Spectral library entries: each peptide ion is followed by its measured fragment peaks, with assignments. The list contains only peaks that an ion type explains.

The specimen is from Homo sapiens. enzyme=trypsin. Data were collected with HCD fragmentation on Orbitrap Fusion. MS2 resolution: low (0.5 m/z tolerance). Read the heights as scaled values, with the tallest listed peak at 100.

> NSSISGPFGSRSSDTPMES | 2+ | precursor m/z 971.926
174.12   11 = a2+
202.11   75 = b2+
217.11   35 = y2-H2O+
271.15   86 = b3-H2O+
366.20   15 = y3+
384.26   45 = b4-H2O+
445.18   14 = y4-H2O+
463.22   100 = y4+
464.26   16 = y4+ M+1
471.29   11 = b5-H2O+
489.27   11 = b5+
564.29   13 = y5+
771.60   13 = y15++
789.59   12 = b16++
828.09   11 = y16++
1009.52   15 = y9+
1096.63   16 = y10+
1153.52   44 = y11+
1154.63   14 = y11+ M+1
1177.72   9 = b12+
1264.75   14 = b13+
1379.73   70 = b14+
1380.70   40 = b14+ M+1
1397.67   64 = y13+
1398.74   29 = y13+ M+1
1454.74   74 = y14+
1455.73   33 = y14+ M+1
1480.79   77 = b15+
1481.75   40 = b15+ M+1
1523.77   10 = y15-H2O+
1541.74   85 = y15+
1542.75   43 = y15+ M+1
Assignment confidence: high

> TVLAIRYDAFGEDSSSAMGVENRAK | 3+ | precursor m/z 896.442
129.15   13 = y1-H2O+
173.20   59 = a2+
201.19   45 = b2+
314.25   16 = b3+
385.32   15 = b4+
387.42   17 = y7++
488.40   43 = y4+
489.39   9 = y4+ M+1
575.51   14 = y11++
617.43   37 = y5+
654.47   15 = b6+
669.02   10 = b12++
716.49   20 = y6+
726.71   15 = b13++
769.77   21 = y15++ or b14++
773.52   100 = y7+
774.54   45 = y7+ M+1
890.84   35 = prec-H2O+++
904.56   70 = y8+
905.56   34 = y8+ M+1
932.60   29 = b8+
933.58   15 = b8+ M+1
975.62   45 = y9+
976.63   20 = y9+ M+1
1003.63   40 = b9+
1004.65   22 = b9+ M+1
1062.61   43 = y10+
1063.65   26 = y10+ M+1
1095.81   9 = y20++
1149.73   21 = y11+
1150.70   56 = b10+
1151.76   36 = b10+ M+1
1187.91   25 = y22++
1207.71   17 = b11+
1235.91   24 = b23++
1244.43   59 = y23++
1336.78   19 = b12+
1337.77   13 = b12+ M+1
1351.72   13 = y13+
1352.70   8 = y13+ M+1
1451.82   18 = b13+
1452.81   16 = b13+ M+1
1538.79   8 = b14+
Assignment confidence: high

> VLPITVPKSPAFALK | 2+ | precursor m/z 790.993
129.16   11 = y1-H2O+
147.15   8 = y1+
185.22   12 = a2+
213.22   8 = b2+
260.26   5 = y2+
310.25   6 = b3+
479.77   8 = y9++
506.44   6 = b5-H2O+
524.38   4 = b5+
580.06   9 = y11++
646.46   10 = y6+
685.15   100 = y13++
733.48   10 = y7+
741.75   10 = y14++
958.65   85 = y9+
959.63   34 = y9+ M+1
1057.69   11 = y10+
1058.68   6 = y10+ M+1
1158.75   19 = y11+
1159.74   8 = y11+ M+1
1222.78   4 = a12+
1271.87   5 = y12+
1368.90   12 = y13+
1369.95   8 = y13+ M+1
Assignment confidence: high

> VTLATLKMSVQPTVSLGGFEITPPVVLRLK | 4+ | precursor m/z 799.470
129.17   10 = y1-H2O+
173.16   18 = a2+
183.16   7 = b2-H2O+
201.16   20 = b2+
296.25   16 = b3-H2O+
314.21   9 = b3+
367.24   9 = b4-H2O+
385.28   11 = b4+
413.01   10 = y7++
461.55   69 = y8++
486.32   6 = b5+
599.42   8 = b6+
628.49   9 = y5+
675.46   8 = y19+++
727.54   8 = y6+ or b7+
763.79   22 = y14++
820.30   12 = y15++
824.64   20 = y7+
863.75   23 = y16++
913.40   19 = y17++
921.71   100 = y8+
922.68   59 = y8+ M+1
945.57   14 = b9+
963.90   12 = y18++
1012.46   84 = y19++
1022.73   40 = y9+
1023.76   28 = y9+ M+1
1026.69   13 = b10-H2O+ or y29-H2O+++
1135.79   14 = y10+
1136.78   10 = y10+ M+1
1172.68   21 = b11+
1173.69   15 = b11+ M+1
1264.83   11 = y11+
1265.85   7 = y11+ M+1
1525.96   9 = y14+
1527.05   7 = y14+ M+1
Assignment confidence: high

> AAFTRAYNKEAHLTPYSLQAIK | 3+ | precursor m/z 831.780
129.15   21 = y1-H2O+
143.17   7 = b2+
147.10   21 = y1+
260.24   11 = y2+
272.24   15 = b3-H2O+
314.27   8 = y3-NH3+
330.23   10 = y6++
459.38   7 = y4+
636.21   26 = y11++
671.55   14 = y12++
681.16   73 = b12++
737.65   100 = b13++
788.27   81 = b14++
825.86   42 = prec-H2O+++
919.61   68 = y8+
920.63   31 = y8+ M+1
952.74   20 = b17-H2O++
961.80   30 = b17++
1018.34   38 = b18++
1020.68   48 = y9+
1021.63   28 = y9+ M+1
1082.39   28 = b19++
1117.92   47 = b20++
1133.74   24 = y10+
1134.68   19 = y10+ M+1
1223.74   10 = b11+
1224.72   7 = b11+ M+1
Assignment confidence: high

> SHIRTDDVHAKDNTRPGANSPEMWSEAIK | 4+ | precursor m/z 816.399
129.15   11 = y1-H2O+
130.13   18 = y1-NH3+
147.16   18 = y1+
159.11   13 = imm(W)
225.12   5 = b2+
260.21   11 = y2+
331.23   9 = y3+
338.26   2 = b3+
413.30   8 = b7++
460.35   5 = y4+
531.42   40 = b9++ or b14+++
547.49   8 = y5+
567.10   27 = b10++
583.22   6 = b15+++
631.13   19 = b11++
688.56   12 = b12++
710.60   15 = b6+ or y13++
725.37   22 = b20+++
734.92   13 = y20+++
780.76   45 = y21+++
813.69   91 = y22+++
825.45   89 = b7+
844.44   52 = b23+++
906.49   23 = b8-H2O+ or b24+++
924.53   40 = b8+
925.56   18 = b8+ M+1
978.54   34 = b26+++
1002.27   100 = y18++
1039.64   8 = b28+++
1066.33   38 = y19++
1090.66   12 = y9+
1101.87   47 = y20++
1170.37   5 = y21++
1200.40   7 = b22++
1265.95   13 = b23++
Assignment confidence: high